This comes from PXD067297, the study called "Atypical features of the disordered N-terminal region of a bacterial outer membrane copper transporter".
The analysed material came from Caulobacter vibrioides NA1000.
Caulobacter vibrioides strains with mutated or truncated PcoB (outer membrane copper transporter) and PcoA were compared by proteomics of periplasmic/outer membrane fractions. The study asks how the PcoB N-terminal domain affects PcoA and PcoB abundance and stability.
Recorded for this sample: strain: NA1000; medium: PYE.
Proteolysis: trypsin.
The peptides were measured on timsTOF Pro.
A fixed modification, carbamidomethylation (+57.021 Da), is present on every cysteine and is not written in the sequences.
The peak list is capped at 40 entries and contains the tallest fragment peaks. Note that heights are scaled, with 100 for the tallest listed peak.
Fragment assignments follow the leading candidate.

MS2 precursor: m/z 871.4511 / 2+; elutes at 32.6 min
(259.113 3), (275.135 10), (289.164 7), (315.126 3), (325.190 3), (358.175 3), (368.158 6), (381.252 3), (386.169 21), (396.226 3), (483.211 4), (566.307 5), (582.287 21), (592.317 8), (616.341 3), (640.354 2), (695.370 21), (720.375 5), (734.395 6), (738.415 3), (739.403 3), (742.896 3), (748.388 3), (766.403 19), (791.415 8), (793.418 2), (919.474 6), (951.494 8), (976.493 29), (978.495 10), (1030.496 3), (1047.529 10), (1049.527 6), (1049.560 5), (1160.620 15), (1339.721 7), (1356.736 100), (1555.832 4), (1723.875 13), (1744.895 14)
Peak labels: 289.164: y2, 592.317: y4, 720.375: y5, 791.415: y6, 919.474: y7, 976.493: y8, 1047.529: y9, 1160.620: y10, 1356.736: y12, 742.896: y13++, 1555.832: y14, 386.169: b4, 483.211: b5, 582.287: b6, 695.370: b7, 766.403: b8, 951.494: b10, 1030.496: y9-NH3, 1339.721: y12-NH3, 734.395: y13-NH3++, 368.158: b4-H2O, 748.388: b8-H2O, 738.415: a8, 381.252: internal-PVLA, 396.226: internal-AQPV
Peptide call: ADAQPVLAGQAQW[+3.9949]LNR - fairly confident, 85%
Mods: oxidation to kynurenine on W13
Elemental formula: C75H120N24O24
Organism: Caulobacter vibrioides
Residues the ladder does not order: A1-D2, W13-L14, N15-R16